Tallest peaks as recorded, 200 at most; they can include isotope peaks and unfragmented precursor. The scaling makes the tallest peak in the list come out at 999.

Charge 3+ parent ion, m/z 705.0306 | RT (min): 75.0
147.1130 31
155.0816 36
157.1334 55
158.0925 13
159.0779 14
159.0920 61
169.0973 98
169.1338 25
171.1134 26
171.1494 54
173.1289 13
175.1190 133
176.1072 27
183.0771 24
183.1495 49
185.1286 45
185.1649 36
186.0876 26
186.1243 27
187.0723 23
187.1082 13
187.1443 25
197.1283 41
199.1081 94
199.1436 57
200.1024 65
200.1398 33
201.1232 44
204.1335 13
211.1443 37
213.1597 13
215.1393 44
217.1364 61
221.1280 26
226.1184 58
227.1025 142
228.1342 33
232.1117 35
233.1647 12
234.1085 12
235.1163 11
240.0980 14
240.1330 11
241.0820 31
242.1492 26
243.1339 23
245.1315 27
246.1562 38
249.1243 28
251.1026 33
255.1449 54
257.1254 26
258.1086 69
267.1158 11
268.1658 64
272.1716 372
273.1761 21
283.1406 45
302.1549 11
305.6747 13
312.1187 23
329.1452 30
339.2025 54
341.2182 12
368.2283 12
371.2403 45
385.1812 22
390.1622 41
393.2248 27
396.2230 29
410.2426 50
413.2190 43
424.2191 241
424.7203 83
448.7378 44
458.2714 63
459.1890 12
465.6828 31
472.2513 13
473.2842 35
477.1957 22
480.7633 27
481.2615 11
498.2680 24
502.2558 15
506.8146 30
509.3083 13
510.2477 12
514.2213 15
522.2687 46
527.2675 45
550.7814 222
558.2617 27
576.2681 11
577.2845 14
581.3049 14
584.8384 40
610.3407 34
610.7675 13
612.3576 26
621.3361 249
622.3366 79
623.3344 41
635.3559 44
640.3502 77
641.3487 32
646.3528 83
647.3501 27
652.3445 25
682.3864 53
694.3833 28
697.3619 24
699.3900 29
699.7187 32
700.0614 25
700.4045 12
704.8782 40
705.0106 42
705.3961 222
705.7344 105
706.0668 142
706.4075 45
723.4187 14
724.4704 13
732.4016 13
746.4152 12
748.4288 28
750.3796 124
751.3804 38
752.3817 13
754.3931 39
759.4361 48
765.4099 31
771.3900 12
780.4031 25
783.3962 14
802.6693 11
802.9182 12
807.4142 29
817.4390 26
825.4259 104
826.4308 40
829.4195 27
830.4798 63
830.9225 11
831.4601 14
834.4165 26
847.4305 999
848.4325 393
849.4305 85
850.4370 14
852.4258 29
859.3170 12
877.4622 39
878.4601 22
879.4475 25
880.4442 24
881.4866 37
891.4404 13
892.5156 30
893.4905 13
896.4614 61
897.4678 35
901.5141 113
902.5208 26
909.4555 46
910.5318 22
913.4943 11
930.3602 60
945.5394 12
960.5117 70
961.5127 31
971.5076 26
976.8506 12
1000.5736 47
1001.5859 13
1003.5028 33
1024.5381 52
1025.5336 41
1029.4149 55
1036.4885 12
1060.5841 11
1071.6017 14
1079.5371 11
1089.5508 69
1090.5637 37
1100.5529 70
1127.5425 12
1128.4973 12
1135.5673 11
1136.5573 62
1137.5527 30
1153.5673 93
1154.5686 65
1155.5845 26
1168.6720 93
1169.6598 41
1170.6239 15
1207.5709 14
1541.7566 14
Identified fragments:
m/z 175.1190: y1
m/z 272.1716: y2
m/z 371.2403: y3
m/z 186.1243: y3 2+
m/z 458.2714: y4
m/z 621.3361: y5
m/z 750.3796: y6
m/z 847.4305: y7
m/z 424.2191: y7 2+
m/z 960.5117: y8
m/z 480.7633: y8 2+
m/z 1089.5508: y9
m/z 245.1315: b2
m/z 302.1549: b3
m/z 527.2675: b5
m/z 640.3502: b6
m/z 697.3619: b7
m/z 754.3931: b8
m/z 825.4259: b9
m/z 896.4614: b10
m/z 1153.5673: b12
m/z 158.0925: y1-NH3
m/z 255.1449: y2-NH3
m/z 221.1280: y4-NH3 2+
m/z 829.4195: y7-H2O
m/z 472.2513: y8-NH3 2+
m/z 807.4142: b9-H2O
m/z 879.4475: b10-NH3
m/z 1135.5673: b12-H2O
m/z 217.1364: a2
m/z 612.3576: a6
m/z 155.0816: internal-GP
m/z 169.0973: internal-SV-H2O
m/z 169.1338: internal-VP-CO
m/z 171.1134: internal-LG
m/z 183.1495: internal-LP-CO
m/z 186.0876: internal-GGA
m/z 187.1082: internal-SV
m/z 197.1283: internal-VP
m/z 199.1081: internal-PE-CO
m/z 200.1024: internal-AQ
m/z 211.1443: internal-LP
m/z 215.1393: internal-EL-CO
m/z 226.1184: internal-PQ
m/z 227.1025: internal-PE
m/z 228.1342: internal-LGG
m/z 240.0980: internal-QE-H2O
m/z 242.1492: internal-QL
m/z 243.1339: internal-EL
m/z 251.1026: internal-YS
m/z 257.1254: internal-GGAA
m/z 258.1086: internal-QE
m/z 268.1658: internal-LGP
m/z 283.1406: internal-GPQ
m/z 329.1452: internal-AQE
m/z 339.2025: internal-PQL
m/z 396.2230: internal-LGPQ
m/z 477.1957: internal-PEYS
m/z 576.2681: internal-PEYSV
m/z 273.1761: y2 isotope
m/z 424.7203: y7 2+ isotope
m/z 481.2615: y8 2+ isotope
m/z 622.3366: y5 isotope
m/z 623.3344: y5 2nd isotope
m/z 641.3487: b6 isotope
m/z 751.3804: y6 isotope
m/z 752.3817: y6 2nd isotope
m/z 826.4308: b9 isotope
m/z 848.4325: y7 isotope
m/z 849.4305: y7 2nd isotope
m/z 850.4370: y7 3rd isotope
m/z 880.4442: b10-NH3 isotope
m/z 897.4678: b10 isotope
m/z 961.5127: y8 isotope
m/z 1090.5637: y9 isotope
m/z 1154.5686: b12 isotope
Assignment: MLGPQLGGAAQELPEYSVPR
Match confidence: 0.99
Theoretical neutral mass: 2112.0674 Da
Intensity explained: 57%
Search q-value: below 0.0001
Protein match: Lipoprotein (MXAN_2624, Q1D930)
Residues: 176-195
Protein's organism: Myxococcus xanthus
Measured neutral mass: 2112.070 Da
Order not fixed by the main ion series: M1-L2, P4-Q5
Another precursor seems to contribute: FTTSHPHDLSDELIEAFR, charge 3, m/z 705.68; its peaks: b2 249.1243, y3 393.2248, y4 522.2687, y5 635.3559, b9 1036.4885, y9 1079.5371, y13 1541.7566

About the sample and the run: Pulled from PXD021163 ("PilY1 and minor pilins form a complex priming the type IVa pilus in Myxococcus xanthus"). The sample originates from Myxococcus xanthus DK 1622. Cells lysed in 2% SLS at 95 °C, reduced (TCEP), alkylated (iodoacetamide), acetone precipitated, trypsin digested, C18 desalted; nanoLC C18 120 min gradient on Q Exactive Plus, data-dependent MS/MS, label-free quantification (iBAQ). The sample: strain: DK1622 derivative. Digestion was done with trypsin.